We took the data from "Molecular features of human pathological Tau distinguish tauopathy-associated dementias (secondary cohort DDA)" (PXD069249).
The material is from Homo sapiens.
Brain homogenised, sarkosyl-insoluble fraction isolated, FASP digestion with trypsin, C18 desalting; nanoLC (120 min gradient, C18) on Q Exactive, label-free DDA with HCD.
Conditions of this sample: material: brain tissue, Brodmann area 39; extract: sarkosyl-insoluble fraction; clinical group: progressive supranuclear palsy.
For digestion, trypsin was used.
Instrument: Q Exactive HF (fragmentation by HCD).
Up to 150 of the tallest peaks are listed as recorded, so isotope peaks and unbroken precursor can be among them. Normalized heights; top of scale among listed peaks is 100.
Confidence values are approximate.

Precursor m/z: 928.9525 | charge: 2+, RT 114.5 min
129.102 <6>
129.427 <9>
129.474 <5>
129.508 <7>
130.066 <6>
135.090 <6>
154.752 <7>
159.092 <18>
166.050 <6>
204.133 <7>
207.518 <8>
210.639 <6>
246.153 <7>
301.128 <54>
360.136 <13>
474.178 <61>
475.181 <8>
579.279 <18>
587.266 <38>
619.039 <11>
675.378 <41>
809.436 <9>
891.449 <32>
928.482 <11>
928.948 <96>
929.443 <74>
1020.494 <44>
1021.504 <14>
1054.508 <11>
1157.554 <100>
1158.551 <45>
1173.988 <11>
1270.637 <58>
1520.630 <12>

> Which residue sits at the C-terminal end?
That is arginine (R).

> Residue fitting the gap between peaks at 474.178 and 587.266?
A gap of 113.088 fits leucine or isoleucine (L/I), residue mass 113.084.

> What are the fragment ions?
246.153	y2 +AR
675.378	y7
891.449	y9 +TD
1020.494	y10 +E
1157.554	y11 +H
579.279	y11²⁺
1270.637	y12 +L
360.136	b2 +[+42.0106]-MW
474.178	b3 +N
587.266	b4 +L
928.948	prec²⁺
301.128	int. WN
159.092	immonium W
475.181	b3 isotope
929.443	prec²⁺ isotope
1021.504	y10 isotope
1158.551	y11 isotope

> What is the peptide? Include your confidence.
[+42.0106]-MWNLLHETDSAVATAR (near certain)

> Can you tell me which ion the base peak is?
At m/z 1157.554: y11, corresponding to the last 11 residues (HETDSAVATAR), charge 1+.